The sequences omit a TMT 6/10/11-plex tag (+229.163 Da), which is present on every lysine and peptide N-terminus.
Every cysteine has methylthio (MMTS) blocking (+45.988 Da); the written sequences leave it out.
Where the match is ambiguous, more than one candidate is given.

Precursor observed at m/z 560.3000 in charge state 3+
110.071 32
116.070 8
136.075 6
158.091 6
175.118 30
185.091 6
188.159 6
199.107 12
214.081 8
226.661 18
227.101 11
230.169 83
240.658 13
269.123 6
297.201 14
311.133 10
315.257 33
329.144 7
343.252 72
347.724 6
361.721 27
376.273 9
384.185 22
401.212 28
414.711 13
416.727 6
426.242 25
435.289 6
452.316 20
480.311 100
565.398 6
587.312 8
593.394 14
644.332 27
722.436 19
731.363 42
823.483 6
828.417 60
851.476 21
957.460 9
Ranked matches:
* LHLEEPSGSVPER (confidence 0.99)
Species: Rattus norvegicus | Order not shown by the fragments: S9-V10, P11-E12
Annotation: b2 480.311, whole tag 230.169, b1 343.252, y8 828.417, y7 731.363, a1 315.257, Imm-H 110.071, y1 175.118, y3 401.212, b4^2 361.721, y6 644.332, b5^2 426.242, y3-NH3 384.185, b5 851.476, a2 452.316, b4 722.436, b3^2 297.201, b3 593.394, y8^2 414.711, b2^2 240.658, internal EP-CO 199.107, internal EP 227.101, y9 957.460, y5 587.312, internal PSGS 329.144, a5 823.483, internal PS 185.091, y1-NH3 158.091, a3 565.398

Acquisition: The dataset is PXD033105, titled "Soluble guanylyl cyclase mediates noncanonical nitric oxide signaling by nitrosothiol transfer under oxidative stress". The study covers Mus musculus and Rattus norvegicus. Proteins were proteolysed with trypsin. Instrument for these spectra: Q Exactive HF.